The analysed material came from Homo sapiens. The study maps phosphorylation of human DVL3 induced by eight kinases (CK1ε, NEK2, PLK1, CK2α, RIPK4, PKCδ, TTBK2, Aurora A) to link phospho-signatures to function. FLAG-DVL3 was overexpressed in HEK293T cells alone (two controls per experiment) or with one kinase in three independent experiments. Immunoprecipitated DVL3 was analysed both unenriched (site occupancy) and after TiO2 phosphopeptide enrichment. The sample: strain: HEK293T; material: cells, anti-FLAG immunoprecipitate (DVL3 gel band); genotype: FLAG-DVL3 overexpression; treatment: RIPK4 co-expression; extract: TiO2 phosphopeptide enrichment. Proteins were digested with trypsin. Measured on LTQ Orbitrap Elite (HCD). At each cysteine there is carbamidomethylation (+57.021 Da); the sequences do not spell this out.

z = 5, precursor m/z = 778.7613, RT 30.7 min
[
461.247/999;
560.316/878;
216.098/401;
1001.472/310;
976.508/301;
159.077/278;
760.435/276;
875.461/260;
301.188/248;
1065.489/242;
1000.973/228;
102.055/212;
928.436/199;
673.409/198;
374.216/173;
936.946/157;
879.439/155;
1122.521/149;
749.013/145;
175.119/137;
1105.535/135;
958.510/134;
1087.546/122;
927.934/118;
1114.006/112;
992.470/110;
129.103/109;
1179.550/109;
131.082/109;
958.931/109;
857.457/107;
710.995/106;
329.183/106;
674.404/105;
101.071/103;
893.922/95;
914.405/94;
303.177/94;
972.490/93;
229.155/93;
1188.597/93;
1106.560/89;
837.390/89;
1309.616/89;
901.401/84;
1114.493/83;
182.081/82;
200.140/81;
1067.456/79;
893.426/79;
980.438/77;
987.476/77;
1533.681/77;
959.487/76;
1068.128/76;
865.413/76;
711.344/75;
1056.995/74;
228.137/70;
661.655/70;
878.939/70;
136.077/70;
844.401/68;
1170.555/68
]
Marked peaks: y1 = 175.12, y2 = 303.18, y3 = 374.22, y4 = 461.25, y5 = 560.32, y7 = 760.44, y8 = 875.46, y9 = 976.51, b2 = 159.08, b3 = 216.10, b4 = 329.18, b19^2 = 893.43, b20^2 = 936.95, b21^2 = 1000.97, b22^2 = 1065.49, b23^2 = 1114.01, b24^2 = 1170.56, y8-H2O = 857.46, y9-NH3 = 959.49, y10-H2O = 1087.55, y11-H2O = 1188.60, y14-NH3 = 1533.68, b20-H2O^2 = 927.93, b20-NH3^2 = 928.44, a2 = 131.08, a4 = 301.19, int GGI = 228.14, immonium Q = 101.07, immonium E = 102.06, b19^2 13C = 893.92, b21^2 13C = 1001.47
Rank 1: TGGIGDSRPPSFHPHAGGGSQEN[-17.0265]LDNDTETDSLVSAQR
Conf.: outside chance, 20%
Other contenders: TGGIGDSRPPSFHPHAGGGSQENLDN[-17.0265]DTETDSLVSAQR (outside chance, 20%)
Positional isomers that this scan does not fully resolve.
Neutral mass: 3888.770 Da